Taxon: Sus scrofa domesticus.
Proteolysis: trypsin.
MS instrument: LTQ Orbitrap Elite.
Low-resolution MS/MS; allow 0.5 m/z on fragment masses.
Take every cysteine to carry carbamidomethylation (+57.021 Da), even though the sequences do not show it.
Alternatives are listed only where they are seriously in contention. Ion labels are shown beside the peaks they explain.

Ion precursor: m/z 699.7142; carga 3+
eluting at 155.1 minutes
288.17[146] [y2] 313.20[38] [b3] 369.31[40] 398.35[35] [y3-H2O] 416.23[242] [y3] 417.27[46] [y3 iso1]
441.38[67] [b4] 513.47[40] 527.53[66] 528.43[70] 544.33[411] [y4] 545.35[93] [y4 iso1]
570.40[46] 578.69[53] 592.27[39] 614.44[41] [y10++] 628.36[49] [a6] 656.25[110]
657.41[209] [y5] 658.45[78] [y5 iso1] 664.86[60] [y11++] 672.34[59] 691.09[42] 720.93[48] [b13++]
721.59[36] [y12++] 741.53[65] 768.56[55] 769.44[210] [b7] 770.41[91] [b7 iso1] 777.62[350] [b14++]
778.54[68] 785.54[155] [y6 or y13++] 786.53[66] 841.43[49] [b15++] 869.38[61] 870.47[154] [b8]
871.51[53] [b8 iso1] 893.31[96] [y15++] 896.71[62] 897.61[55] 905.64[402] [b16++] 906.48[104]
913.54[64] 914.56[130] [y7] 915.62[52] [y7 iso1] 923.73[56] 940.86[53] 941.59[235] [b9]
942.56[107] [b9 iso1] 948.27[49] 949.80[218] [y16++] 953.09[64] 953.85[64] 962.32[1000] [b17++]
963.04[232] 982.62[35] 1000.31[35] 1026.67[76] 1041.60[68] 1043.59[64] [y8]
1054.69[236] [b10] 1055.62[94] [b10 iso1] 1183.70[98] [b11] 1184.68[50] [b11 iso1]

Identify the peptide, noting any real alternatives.
1. AQIQSQITALEEQLQQIR (confidence 99%)

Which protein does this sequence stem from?
Keratin, type I cytoskeletal 10 (KRT10, I3LDS3), residues 417 to 434 (shared; other genes: 12).

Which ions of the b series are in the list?
b3, b4, b7, b8, b9, b10, b11, b13, b14, b15, b16 and b17.

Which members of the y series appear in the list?
y2, y3, y4, y5, y7, y8, y10, y11, y12, y15 and y16.

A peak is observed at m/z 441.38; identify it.
m/z 441.38 is due to b4, that is, the first 4 residues (AQIQ), charge 1+.